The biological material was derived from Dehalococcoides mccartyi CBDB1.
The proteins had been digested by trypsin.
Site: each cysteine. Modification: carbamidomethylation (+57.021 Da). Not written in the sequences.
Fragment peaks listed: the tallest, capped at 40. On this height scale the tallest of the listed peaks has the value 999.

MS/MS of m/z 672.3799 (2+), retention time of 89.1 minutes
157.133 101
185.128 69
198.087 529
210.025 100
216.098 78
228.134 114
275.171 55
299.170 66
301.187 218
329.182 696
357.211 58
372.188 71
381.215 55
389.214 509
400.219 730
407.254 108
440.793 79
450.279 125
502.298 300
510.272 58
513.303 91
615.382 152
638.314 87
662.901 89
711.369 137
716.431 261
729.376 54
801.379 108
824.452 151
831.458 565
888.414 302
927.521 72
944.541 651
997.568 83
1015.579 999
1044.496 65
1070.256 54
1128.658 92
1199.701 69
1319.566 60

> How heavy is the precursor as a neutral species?
1342.745 Da; that is (m/z − 1.00728) times 2.

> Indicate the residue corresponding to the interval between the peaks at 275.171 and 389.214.
gap=114.043; residue=asparagine (N); residue mass=114.043

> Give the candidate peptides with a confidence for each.
[Carbamyl]-TAIALDTIINQK 90%

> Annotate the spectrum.
| m/z | ion |
|---|---|
| 1015.579 | y9 |
| 400.219 | b4 |
| 329.182 | b3 |
| 944.541 | y8 |
| 831.458 | y7 |
| 198.087 | b2-H2O |
| 389.214 | y3 |
| 502.298 | y4 |
| 716.431 | y6 |
| 301.187 | a3 |
| 615.382 | y5 |
| 824.452 | b8-H2O |
| 711.369 | b7-H2O |
| 228.134 | internal IN |
| 157.133 | internal AI-CO |
| 1128.658 | y10 |
| 513.303 | b5 |
| 997.568 | y9-H2O |
| 216.098 | b2 |
| 927.521 | y8-NH3 |
| 372.188 | y3-NH3 |
| 185.128 | internal AI |
| 1199.701 | y11 |
| 275.171 | y2 |
| 729.376 | b7 |

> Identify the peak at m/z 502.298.
m/z 502.298 is assigned as y4, that is, the last 4 residues (INQK), charge 1+.

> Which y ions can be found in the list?
y2, y3, y4, y5, y6, y7, y8, y9, y10 and y11.

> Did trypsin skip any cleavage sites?
No, none.

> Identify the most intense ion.
The ion y9 accounts for m/z 1015.579: the last 9 residues (ALDTIINQK), charge 1+.